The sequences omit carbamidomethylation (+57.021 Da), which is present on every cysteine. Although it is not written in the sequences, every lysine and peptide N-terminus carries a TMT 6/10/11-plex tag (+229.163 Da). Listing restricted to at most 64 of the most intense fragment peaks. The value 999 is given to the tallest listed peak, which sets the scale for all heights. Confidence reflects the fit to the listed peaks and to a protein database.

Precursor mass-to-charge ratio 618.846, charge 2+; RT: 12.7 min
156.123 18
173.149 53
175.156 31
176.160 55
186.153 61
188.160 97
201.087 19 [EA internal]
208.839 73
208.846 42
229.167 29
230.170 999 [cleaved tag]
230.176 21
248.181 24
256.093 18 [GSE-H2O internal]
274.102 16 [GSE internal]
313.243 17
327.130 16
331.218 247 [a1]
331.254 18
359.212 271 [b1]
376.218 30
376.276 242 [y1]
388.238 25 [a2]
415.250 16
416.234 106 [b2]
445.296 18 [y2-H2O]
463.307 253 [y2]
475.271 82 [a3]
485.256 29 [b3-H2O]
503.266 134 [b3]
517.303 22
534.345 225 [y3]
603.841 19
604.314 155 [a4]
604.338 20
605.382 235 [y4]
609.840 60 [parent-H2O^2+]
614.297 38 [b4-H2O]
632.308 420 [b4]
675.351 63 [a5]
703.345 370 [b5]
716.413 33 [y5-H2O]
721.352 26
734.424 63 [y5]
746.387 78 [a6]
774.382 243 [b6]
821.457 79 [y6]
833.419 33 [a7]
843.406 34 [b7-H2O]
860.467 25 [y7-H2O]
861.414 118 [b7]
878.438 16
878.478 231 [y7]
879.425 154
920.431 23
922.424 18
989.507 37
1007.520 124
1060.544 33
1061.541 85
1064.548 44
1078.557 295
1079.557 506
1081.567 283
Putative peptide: EGSEAASK [99%]
Formula: C46[13C]8H91N11[15N]2O19
Calculated mass: 1235.6763 Da
Matched intensity: 68%
Bonds covered: 7 of 7
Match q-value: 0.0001
Neutral mass: 1235.677 Da
Order not shown by the fragments: none

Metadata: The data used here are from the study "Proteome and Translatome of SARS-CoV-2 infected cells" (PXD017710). This sample is of Homo sapiens origin. Cleavage enzyme: trypsin. Acquisition: HCD on Q Exactive HF.